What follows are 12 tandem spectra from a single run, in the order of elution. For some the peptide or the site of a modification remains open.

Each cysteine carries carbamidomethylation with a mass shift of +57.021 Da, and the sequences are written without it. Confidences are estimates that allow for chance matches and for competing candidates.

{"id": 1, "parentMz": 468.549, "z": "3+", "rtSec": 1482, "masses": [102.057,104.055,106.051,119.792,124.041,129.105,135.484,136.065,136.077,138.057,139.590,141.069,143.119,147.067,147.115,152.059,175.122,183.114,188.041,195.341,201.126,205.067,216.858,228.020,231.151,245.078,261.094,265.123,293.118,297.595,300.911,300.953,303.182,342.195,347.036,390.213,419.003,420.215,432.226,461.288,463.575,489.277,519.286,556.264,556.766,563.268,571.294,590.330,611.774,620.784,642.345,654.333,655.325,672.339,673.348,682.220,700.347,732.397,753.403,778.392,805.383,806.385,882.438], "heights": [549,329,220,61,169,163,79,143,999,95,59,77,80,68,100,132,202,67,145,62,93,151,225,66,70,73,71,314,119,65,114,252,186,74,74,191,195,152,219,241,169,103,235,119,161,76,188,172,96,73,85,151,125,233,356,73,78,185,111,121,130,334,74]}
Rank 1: YENDEYESAKR (confidence 0.99)
Neutral mass: 1402.625 Da
Ions assigned: immonium E at 102.057; immonium Y at 136.077; y1 at 175.122; y4 2+ at 231.151; a2 at 265.123; b2 at 293.118; y4 at 461.288; y9 2+ at 556.264; y9 2+ 13C at 556.766; y5 at 590.330; y10-H2O 2+ at 611.774; y10 2+ at 620.784; y6 at 753.403; y7 at 882.438

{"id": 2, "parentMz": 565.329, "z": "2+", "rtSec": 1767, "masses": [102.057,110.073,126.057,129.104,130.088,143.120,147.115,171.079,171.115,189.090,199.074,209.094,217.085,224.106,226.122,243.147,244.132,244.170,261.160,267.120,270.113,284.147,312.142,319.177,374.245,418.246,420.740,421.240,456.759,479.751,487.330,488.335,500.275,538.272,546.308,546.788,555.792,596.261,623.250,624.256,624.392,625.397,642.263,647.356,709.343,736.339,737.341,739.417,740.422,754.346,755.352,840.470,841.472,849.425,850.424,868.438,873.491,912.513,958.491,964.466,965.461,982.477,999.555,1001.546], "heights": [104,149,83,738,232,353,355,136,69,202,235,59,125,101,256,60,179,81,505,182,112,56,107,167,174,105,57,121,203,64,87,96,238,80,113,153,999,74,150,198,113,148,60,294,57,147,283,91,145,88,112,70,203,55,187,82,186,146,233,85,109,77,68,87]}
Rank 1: KQTAELGLNR (confidence 0.90)
Neutral mass: 1128.643 Da
Ions assigned: b8 2+ at 421.240; b8 at 841.472; y8 at 873.491; y9 at 1001.546

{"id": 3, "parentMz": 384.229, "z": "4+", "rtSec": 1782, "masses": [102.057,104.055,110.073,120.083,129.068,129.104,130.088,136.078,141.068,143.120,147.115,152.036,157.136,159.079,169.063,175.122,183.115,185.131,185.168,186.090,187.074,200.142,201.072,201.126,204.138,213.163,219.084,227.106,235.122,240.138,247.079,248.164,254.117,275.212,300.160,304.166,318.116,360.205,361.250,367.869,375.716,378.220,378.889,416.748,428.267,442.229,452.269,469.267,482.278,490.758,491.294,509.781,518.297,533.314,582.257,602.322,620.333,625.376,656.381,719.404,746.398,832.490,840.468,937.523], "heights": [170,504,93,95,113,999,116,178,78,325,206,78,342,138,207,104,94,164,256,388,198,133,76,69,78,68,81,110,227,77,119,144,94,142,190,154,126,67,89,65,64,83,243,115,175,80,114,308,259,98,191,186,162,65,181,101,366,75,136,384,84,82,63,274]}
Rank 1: GQVLAKPGSITPHTK (confidence 0.60); else GQVIAKPGSITPHTK (confidence 0.35)
I/L variants: identical fragment masses.
Neutral mass: 1532.887 Da
Ions assigned (top candidate): immonium H at 110.073; y1-H2O at 129.104; y1-NH3 at 130.088; y1 at 147.115; b2-NH3 at 169.063; b2 at 186.090; y2 at 248.164; y9 2+ at 469.267; y4 at 482.278; y10 2+ at 533.314; y12 2+ at 625.376; y8 at 840.468; y9 at 937.523
Likely co-fragmented peptide: MDALVESEKK, 3+, precursor 383.87. Ions: b2 at 247.079; y2 at 275.212; b3 at 318.116; y5 at 620.333; y6 at 719.404; y7 at 832.490

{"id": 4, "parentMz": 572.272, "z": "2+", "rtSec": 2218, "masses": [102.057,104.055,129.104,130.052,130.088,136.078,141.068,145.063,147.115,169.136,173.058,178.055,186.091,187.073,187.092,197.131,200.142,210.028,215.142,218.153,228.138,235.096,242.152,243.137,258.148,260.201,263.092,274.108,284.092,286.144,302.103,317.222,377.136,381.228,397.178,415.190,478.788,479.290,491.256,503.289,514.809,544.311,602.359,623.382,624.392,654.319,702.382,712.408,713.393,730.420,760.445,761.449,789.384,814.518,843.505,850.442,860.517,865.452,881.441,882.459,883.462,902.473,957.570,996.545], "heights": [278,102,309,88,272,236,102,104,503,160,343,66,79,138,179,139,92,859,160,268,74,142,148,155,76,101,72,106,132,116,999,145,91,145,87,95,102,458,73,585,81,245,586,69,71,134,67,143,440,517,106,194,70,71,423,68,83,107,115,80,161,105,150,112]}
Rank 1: MMNIYSEQK (confidence 0.90)
Neutral mass: 1142.529 Da
Ions assigned: immonium E at 102.057; immonium M at 104.055; y1-H2O at 129.104; y1-NH3 at 130.088; immonium Y at 136.078; y1 at 147.115; a2 at 235.096; y2-NH3 at 258.148; b2 at 263.092; b3 at 377.136; y4 at 491.256; y5 at 654.319; y7 at 881.441
Likely co-fragmented peptide: GGAPVHYSLIK, 2+, precursor 571.33. Ions: b3 at 186.091; y2 at 260.201; y5 at 623.382; y6 at 760.445; b9 at 882.459

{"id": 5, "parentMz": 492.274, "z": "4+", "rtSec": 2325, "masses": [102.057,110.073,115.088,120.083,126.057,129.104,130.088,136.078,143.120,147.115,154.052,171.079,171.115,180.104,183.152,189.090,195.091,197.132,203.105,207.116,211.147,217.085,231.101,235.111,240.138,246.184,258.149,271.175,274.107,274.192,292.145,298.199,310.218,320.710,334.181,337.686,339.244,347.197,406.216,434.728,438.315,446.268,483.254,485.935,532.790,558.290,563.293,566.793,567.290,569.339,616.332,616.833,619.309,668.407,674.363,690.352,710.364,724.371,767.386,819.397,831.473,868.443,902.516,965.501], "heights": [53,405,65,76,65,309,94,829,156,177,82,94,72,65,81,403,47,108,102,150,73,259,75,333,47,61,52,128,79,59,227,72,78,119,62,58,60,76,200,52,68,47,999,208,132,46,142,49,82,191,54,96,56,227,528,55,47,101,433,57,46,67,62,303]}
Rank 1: TEKPIVYAVPGHPMVAEK (confidence 0.99)
Neutral mass: 1965.067 Da
Ions assigned: immonium E at 102.057; immonium H at 110.073; y1-H2O at 129.104; y1-NH3 at 130.088; immonium Y at 136.078; internal-AV-CO at 143.120; y1 at 147.115; internal-AV at 171.115; b3 2+ at 180.104; internal-PI-CO at 183.152; internal-GH at 195.091; internal-VP at 197.132; a2 at 203.105; internal-YA-CO at 207.116; internal-PI at 211.147; b2 at 231.101; internal-YA at 235.111; y2-H2O at 258.149; internal-PGH at 292.145; internal-PIV at 310.218; internal-VYA at 334.181; y6 2+ at 337.686; internal-KPI at 339.244; y3 at 347.197; y7 2+ at 406.216; y8 2+ at 434.728; internal-KPIV at 438.315; y4 at 446.268; y9 2+ at 483.254; y10 2+ at 532.790; b5 at 569.339; internal-PGHPMV at 619.309; b6 at 668.407; y6 at 674.363; b7 at 831.473; y8 at 868.443; b8 at 902.516; y9 at 965.501
Likely co-fragmented peptide: SEGFGMEVK, 2+, precursor 492.24. Ions: b2 at 217.085; y2 at 246.184; b3 at 274.107; y5 at 563.293; y6 at 710.364; y7 at 767.386

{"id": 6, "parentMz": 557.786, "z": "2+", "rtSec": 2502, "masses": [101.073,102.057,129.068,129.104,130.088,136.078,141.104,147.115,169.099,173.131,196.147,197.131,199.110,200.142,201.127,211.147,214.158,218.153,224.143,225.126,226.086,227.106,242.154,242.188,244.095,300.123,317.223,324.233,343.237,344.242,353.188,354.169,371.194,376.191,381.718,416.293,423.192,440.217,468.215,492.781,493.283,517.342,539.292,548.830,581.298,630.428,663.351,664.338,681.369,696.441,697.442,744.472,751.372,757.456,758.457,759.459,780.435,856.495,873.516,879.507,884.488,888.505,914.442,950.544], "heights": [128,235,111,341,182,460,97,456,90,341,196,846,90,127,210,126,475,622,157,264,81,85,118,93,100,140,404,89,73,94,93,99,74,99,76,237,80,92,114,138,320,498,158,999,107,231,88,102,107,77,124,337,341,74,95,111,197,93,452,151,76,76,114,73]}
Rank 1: SLYPDTFSGK (confidence 0.90)
Neutral mass: 1113.557 Da
Ions assigned: y1-H2O at 129.104; y1-NH3 at 130.088; immonium Y at 136.078; y1 at 147.115; a2 at 173.131; b2 at 201.127; y7 2+ at 376.191; y5 at 539.292; y7 at 751.372; y8 at 914.442
Likely co-fragmented peptide: QLENLTVVAK, 2+, precursor 557.84. Ions: y2 at 218.153; b2 at 242.154; y3 at 317.223; y4 at 416.293; y5 at 517.342; y6 at 630.428; y7 at 744.472; y8 at 873.516

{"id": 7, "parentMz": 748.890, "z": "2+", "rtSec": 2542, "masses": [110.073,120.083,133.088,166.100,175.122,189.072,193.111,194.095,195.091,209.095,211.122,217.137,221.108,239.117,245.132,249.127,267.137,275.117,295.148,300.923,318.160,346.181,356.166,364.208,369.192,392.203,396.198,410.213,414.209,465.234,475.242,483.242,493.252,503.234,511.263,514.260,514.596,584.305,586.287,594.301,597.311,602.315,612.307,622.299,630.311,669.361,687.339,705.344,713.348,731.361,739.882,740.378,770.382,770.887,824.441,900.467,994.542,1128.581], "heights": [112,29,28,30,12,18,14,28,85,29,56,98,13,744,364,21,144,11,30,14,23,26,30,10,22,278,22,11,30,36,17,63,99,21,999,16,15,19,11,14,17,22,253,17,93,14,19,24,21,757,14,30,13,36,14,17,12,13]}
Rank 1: RPDLDAGIYSYAR (confidence 0.90)
Neutral mass: 1495.765 Da
Ions assigned: y1 at 175.122; b3 at 369.192; y3-NH3 at 392.203; b5 at 597.311; y11 2+ at 622.299; precursor-H2O 2+ at 739.882; precursor-NH3 2+ at 740.378; y8 at 900.467; y10 at 1128.581

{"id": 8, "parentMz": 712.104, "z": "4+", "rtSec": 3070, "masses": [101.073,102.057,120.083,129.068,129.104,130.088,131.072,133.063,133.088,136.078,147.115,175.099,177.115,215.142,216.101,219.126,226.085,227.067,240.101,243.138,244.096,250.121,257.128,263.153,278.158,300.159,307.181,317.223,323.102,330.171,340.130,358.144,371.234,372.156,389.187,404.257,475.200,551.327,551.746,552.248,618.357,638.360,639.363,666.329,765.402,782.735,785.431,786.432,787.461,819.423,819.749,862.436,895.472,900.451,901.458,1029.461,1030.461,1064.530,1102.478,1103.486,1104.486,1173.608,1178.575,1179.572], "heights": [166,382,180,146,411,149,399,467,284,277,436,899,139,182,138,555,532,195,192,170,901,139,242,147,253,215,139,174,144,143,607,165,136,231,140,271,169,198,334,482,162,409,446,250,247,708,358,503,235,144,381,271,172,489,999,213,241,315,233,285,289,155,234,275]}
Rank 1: DQQQPESDKPVVTEKDMEQIIEMK (confidence 0.90)
Neutral mass: 2844.387 Da
Ions assigned: immonium Q at 101.073; immonium E at 102.057; y1-H2O at 129.104; y1-NH3 at 130.088; y1 at 147.115; a2 at 216.101; b2-H2O at 226.085; b2-NH3 at 227.067; b2 at 244.096; y2 at 278.158; b3 at 372.156; y3-H2O at 389.187; y20 3+ at 782.735; y15 2+ at 895.472; y20 2+ at 1173.608

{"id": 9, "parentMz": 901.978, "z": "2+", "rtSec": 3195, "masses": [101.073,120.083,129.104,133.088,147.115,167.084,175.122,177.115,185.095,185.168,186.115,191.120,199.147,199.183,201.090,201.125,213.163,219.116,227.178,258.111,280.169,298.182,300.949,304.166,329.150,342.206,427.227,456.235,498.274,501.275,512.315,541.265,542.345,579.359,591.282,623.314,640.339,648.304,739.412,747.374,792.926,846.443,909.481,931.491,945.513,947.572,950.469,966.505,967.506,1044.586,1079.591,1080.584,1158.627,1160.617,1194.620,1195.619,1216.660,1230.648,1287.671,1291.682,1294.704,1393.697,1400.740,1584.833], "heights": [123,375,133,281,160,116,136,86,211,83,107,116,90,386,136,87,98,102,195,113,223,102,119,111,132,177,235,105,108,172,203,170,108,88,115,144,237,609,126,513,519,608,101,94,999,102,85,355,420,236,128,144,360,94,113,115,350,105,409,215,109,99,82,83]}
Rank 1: FAPSIENVVVVGSAEER (confidence 0.99)
Neutral mass: 1801.941 Da
Ions assigned: immonium F at 120.083; internal-PS-H2O at 167.084; y1 at 175.122; internal-PS at 185.095; a2 at 191.120; internal-VV at 199.147; internal-AE at 201.090; internal-SI at 201.125; b2 at 219.116; internal-PSI-H2O at 280.169; internal-PSI at 298.182; y2 at 304.166; internal-PSIE at 427.227; b5-H2O at 498.274; y5 at 591.282; internal-PSIENV at 640.339; y6 at 648.304; y7 at 747.374; y15 2+ at 792.926; y8 at 846.443; y9 at 945.513; y10 at 1044.586; y11 at 1158.627; y12 at 1287.671; y15 at 1584.833
Likely co-fragmented peptide: LIDVTNNHSSLVAEQLGNTDATFIK, 3+, precursor 900.82. Ions: y1 at 147.115; b2 at 227.178; b3 at 342.206; y5 at 579.359; y8 at 909.481; y9 at 966.505; y10 at 1079.591; b11 at 1194.620

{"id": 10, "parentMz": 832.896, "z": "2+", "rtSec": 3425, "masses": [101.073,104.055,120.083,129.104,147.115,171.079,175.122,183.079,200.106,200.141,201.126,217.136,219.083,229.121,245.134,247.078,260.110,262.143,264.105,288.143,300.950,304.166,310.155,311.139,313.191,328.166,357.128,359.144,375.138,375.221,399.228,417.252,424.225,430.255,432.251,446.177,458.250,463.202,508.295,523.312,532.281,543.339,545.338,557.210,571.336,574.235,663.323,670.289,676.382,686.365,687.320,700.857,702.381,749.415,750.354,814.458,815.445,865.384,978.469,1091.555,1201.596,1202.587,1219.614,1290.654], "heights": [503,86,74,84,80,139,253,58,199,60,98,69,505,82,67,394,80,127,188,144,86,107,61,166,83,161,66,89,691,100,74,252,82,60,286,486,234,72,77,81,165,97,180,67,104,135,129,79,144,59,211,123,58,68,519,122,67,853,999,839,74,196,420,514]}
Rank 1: DMQAQLLDSMDLER (confidence 0.99)
Neutral mass: 1663.777 Da
Ions assigned: immonium Q at 101.073; immonium M at 104.055; y1 at 175.122; internal-QA at 200.106; internal-LD-CO at 201.126; a2 at 219.083; internal-LD at 229.121; b2 at 247.078; internal-MQ at 260.110; y2 at 304.166; internal-AQL at 313.191; internal-QAQ at 328.166; b3-H2O at 357.128; b3 at 375.138; y3 at 417.252; b4 at 446.177; y4 at 532.281; b5-NH3 at 557.210; b5 at 574.235; y5 at 663.323; b6-NH3 at 670.289; b6 at 687.320; y12-H2O 2+ at 700.857; y6 at 750.354; y7 at 865.384; y8 at 978.469; y9 at 1091.555; y10-H2O at 1201.596; y10-NH3 at 1202.587; y10 at 1219.614; y11 at 1290.654

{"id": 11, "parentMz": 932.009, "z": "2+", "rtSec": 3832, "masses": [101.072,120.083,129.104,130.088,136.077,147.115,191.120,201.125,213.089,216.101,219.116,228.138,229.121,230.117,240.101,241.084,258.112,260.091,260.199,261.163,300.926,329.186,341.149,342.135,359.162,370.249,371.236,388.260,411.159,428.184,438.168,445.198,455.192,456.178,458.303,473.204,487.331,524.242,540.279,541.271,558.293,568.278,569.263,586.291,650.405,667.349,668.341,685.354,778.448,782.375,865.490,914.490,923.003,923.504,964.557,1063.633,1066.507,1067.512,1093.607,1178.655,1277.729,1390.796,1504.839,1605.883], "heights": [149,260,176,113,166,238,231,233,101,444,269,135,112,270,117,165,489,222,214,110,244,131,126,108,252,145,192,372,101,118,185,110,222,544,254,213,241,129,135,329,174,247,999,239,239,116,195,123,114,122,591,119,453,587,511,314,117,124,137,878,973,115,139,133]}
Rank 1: QETNIVDVVSQYVQLK (confidence 0.99)
Neutral mass: 1862.003 Da
Ions assigned: a1 at 101.072; y1-H2O at 129.104; y1-NH3 at 130.088; immonium Y at 136.077; y1 at 147.115; internal-TN at 216.101; internal-NI at 228.138; a2 at 230.117; b2-H2O at 240.101; b2-NH3 at 241.084; b2 at 258.112; y2 at 260.199; internal-TNI at 329.186; b3-H2O at 341.149; b3-NH3 at 342.135; b3 at 359.162; y3-H2O at 370.249; y3-NH3 at 371.236; y3 at 388.260; b4-H2O at 455.192; b4-NH3 at 456.178; b4 at 473.204; y4 at 487.331; a5 at 558.293; b5-H2O at 568.278; b5-NH3 at 569.263; b5 at 586.291; y5 at 650.405; b6-H2O at 667.349; b6-NH3 at 668.341; b6 at 685.354; y6 at 778.448; b7-H2O at 782.375; y7 at 865.490; precursor-H2O 2+ at 923.003; precursor-NH3 2+ at 923.504; y8 at 964.557; y9 at 1063.633; y10 at 1178.655; y11 at 1277.729; y12 at 1390.796; y13 at 1504.839; y14 at 1605.883

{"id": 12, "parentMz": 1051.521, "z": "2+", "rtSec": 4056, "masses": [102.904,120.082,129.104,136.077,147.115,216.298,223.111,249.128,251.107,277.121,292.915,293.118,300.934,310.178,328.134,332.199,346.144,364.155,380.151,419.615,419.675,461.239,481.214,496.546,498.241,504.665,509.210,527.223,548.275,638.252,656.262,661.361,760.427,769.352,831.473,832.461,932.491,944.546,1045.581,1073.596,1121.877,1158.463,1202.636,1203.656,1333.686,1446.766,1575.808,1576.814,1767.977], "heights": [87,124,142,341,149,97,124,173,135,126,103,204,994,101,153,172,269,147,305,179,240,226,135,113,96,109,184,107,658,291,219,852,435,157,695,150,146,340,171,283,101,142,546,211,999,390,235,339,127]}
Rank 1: EFSYEIMEEIAVLSENAK (confidence 0.99)
Neutral mass: 2101.027 Da
Ions assigned: immonium F at 120.082; y1-H2O at 129.104; immonium Y at 136.077; y1 at 147.115; internal-SY-CO at 223.111; a2 at 249.128; internal-SY at 251.107; b2 at 277.121; internal-YE at 293.118; y3 at 332.199; b3-H2O at 346.144; b3 at 364.155; internal-SYE at 380.151; y4 at 461.239; b4-H2O at 509.210; b4 at 527.223; y5 at 548.275; b5-H2O at 638.252; b5 at 656.262; y6 at 661.361; y7 at 760.427; b6 at 769.352; y8 at 831.473; y9 at 944.546; y10 at 1073.596; b9 at 1158.463; y11 at 1202.636; y12 at 1333.686; y13 at 1446.766; y14 at 1575.808; y14 13C at 1576.814

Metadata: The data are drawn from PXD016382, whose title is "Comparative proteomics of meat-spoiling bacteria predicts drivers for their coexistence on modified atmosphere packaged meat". The sample: material: bacterial cells; medium: meat simulation medium; time: exponential growth phase. Protease: trypsin. Instrument and fragmentation method: Q Exactive HF-X, HCD.